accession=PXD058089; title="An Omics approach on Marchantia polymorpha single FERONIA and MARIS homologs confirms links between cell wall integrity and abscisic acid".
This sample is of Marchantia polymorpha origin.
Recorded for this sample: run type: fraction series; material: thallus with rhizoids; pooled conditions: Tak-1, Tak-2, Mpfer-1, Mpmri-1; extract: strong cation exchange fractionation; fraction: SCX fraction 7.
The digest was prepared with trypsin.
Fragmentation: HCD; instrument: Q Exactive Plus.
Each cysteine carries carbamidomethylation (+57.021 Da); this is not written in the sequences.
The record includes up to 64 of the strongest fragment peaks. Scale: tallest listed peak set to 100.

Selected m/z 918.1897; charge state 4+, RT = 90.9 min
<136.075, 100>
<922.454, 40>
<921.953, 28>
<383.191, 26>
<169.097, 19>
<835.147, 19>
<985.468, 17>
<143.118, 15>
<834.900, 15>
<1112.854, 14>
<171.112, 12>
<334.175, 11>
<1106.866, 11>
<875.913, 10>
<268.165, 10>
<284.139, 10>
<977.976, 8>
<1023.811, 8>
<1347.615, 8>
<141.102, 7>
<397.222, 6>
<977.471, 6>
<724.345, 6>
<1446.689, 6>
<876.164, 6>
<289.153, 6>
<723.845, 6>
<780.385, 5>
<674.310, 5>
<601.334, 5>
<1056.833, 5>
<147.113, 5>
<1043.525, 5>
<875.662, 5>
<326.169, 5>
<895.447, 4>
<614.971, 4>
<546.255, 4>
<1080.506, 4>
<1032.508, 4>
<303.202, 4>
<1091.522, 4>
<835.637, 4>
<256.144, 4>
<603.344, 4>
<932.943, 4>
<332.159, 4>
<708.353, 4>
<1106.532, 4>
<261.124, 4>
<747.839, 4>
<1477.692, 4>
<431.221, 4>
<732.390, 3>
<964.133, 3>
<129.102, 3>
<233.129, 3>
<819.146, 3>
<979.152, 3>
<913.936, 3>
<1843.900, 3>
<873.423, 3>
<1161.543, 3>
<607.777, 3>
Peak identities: 147.113 (y1); 303.202 (y3); 603.344 (y6); 732.390 (y7); 895.447 (y8); 1032.508 (y9); 1161.543 (y10); 1347.615 (y12); 674.310 (y12++); 1446.689 (y13); 723.845 (y13++); 780.385 (y14++); 873.423 (y15++); 921.953 (y16++); 614.971 (y16+++); 1477.692 (y26++); 985.468 (y26+++); 1023.811 (y27+++); 1056.833 (y28+++); 1080.506 (y29+++); 1112.854 (y30+++); 834.900 (y30++++); 875.662 (y31++++); 171.112 (b2); 334.175 (b3); 601.334 (b6); 129.102 (y1-H2O); 977.471 (y17-NH3++); 143.118 (a2); 913.936 (prec-NH3++++); 141.102 (PA-CO internal); 169.097 (PA internal); 233.129 (YP-CO internal); 256.144 (PW-CO internal); 261.124 (YP internal); 268.165 (PAV internal); 284.139 (PW internal); 326.169 (DPL internal); 332.159 (YPA internal); 383.191 (PAVD internal); 397.222 (PWI internal); 136.075 (immonium Y); 724.345 (y13++ iso1); 835.147 (y30++++ iso1); 875.913 (y31++++ iso1); 876.164 (y31++++ iso2); 922.454 (y16++ iso1); 977.976 (y17-NH3++ iso1)
Possible sequences: {"GIYPAVDPLDSTSTM(+15.99)LQPWIVGEEHYETAQGVK plus a sodium ion in place of a proton (+21.982 Da), site not determined": "85%"}
Species: Marchantia polymorpha | Neutral mass: 3668.730 Da